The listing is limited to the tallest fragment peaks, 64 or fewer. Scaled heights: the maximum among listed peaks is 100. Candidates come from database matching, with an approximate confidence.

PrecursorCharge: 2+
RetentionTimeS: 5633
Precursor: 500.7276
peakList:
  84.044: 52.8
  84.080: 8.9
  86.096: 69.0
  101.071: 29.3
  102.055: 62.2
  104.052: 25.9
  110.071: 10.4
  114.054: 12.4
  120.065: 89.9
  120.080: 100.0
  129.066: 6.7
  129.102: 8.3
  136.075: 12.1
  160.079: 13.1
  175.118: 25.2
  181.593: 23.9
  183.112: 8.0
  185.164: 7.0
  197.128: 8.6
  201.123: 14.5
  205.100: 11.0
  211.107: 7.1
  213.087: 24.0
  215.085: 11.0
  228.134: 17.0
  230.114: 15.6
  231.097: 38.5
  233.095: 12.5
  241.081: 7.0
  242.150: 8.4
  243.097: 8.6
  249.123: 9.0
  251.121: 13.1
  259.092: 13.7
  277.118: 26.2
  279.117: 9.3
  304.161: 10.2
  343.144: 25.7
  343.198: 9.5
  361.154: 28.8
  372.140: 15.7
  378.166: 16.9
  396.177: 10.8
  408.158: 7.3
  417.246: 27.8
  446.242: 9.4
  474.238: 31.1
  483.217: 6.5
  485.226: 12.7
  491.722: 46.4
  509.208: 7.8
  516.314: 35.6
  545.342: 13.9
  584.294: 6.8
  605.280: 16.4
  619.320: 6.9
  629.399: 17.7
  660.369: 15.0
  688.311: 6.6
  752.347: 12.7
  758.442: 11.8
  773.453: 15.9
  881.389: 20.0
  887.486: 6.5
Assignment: MTQIMFET [98%]
PTMs: none
Calculated mass: 999.4405 Da
Precursor mass error: +0.1 ppm
Matched intensity: 65%
Observed mass: 999.441 Da
Peaks accounted for: 84.044 = imm E-H2O, 86.096 = imm L/I, 101.071 = imm Q, 102.055 = y1-H2O, 104.052 = imm M, 120.065 = y1, 120.080 = imm F, 205.100 = a2, 215.085 = b2-H2O, 230.114 = internal TQ, 231.097 = y2-H2O, 233.095 = b2, 242.150 = internal QI, 249.123 = internal FE-CO, 251.121 = internal MF-CO, 277.118 = internal FE, 279.117 = internal MF, 343.144 = b3-H2O, 343.198 = internal TQI, 361.154 = b3, 378.166 = y3-H2O, 396.177 = y3, 408.158 = internal MFE, 446.242 = a4, 474.238 = b4, 491.722 = parent-H2O^2, 509.208 = y4-H2O, 605.280 = b5, 752.347 = b6, 881.389 = b7

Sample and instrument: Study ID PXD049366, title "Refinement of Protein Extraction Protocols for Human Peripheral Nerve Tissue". Source species: Homo sapiens. Sample conditions: material: sural nerve tissue, fresh frozen; extract: RIPA buffer then 8 M urea, Bullet Blender; dose: 10000 µg tissue. Proteins were cut into peptides with trypsin. Run on Orbitrap Eclipse, fragmented with HCD.